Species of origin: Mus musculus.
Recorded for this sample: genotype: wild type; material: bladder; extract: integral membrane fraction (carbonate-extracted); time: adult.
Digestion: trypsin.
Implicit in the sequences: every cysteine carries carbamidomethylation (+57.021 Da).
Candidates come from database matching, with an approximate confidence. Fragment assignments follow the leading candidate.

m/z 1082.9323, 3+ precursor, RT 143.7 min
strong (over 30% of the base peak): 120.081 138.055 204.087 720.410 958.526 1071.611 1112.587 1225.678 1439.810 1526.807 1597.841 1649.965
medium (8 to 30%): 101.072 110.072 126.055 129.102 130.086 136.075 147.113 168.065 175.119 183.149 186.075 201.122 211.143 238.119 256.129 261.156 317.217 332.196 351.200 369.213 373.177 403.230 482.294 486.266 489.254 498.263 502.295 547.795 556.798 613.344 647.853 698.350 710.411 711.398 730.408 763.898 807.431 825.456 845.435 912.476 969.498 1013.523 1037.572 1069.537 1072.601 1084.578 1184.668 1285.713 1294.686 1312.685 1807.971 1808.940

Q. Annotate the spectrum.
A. 129.102 -> y1-H2O, 130.086 -> y1-NH3, 147.113 -> y1, 183.149 -> internal LP-CO, 201.122 -> internal TV, 211.143 -> internal LP, 238.119 -> internal PGT-H2O, 256.129 -> internal PGT, 261.156 -> y3, 332.196 -> y4, 369.213 -> internal LPGT, 373.177 -> b3, 403.230 -> y5, 482.294 -> internal PGTLL, 486.266 -> b4, 498.263 -> b9-H2O^2, 502.295 -> y6, 547.795 -> b10-H2O^2, 556.798 -> b10^2, 613.344 -> b11^2, 647.853 -> b12-H2O^2, 698.350 -> b6, 711.398 -> y15-H2O^2, 720.410 -> y15^2, 730.408 -> y8, 763.898 -> b14^2, 845.435 -> y9, 912.476 -> b8, 958.526 -> y10, 1013.523 -> b9, 1071.611 -> y11, 1112.587 -> b10, 1184.668 -> y12, 1225.678 -> b11, 1285.713 -> y13, 1294.686 -> b12-H2O, 1312.685 -> b12, 1439.810 -> y15, 1526.807 -> b14, 1597.841 -> b15, 1649.965 -> y17, 1807.971 -> b17

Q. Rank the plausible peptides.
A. SERLPDLTTVISVDAPLPGTLLLDDIVAAGGK
Confidence: 99%

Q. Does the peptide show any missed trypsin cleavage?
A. Yes, 1: after R3.

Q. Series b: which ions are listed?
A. b3, b4, b6, b8, b9, b10, b11, b12, b14, b15 and b17.